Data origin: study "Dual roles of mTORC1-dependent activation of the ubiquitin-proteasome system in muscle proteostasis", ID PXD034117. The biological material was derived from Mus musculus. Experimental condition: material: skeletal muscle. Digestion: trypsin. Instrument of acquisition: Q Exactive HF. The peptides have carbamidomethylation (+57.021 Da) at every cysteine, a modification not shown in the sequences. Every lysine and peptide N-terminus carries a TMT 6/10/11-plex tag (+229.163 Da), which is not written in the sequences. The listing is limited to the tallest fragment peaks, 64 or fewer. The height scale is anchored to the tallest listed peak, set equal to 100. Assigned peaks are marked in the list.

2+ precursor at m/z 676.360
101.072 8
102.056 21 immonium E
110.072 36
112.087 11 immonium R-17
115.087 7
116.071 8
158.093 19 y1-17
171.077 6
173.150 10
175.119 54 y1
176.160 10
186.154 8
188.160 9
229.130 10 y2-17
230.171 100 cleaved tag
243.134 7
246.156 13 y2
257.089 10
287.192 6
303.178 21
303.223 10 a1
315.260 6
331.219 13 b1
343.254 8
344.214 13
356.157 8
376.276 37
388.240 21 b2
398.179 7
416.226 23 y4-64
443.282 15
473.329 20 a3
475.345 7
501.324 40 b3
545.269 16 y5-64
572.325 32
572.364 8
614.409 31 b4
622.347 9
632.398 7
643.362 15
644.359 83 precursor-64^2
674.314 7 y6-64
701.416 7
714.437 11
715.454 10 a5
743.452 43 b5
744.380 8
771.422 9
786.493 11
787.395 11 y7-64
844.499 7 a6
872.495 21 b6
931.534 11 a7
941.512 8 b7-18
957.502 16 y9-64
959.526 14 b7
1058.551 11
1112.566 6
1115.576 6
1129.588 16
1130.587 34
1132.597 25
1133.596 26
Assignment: TGILEESM[+15.9949]AR
How sure: 99%
Mods: oxidation on M8
Molecular formula: C53[13C]4H99N14[15N]O20S
Calculated monoisotopic mass: 1350.7016 Da
Share of listed intensity explained: 56%
Cleavages seen: 9 of 9
Organism: Mus musculus
Precursor neutral mass: 1350.705 Da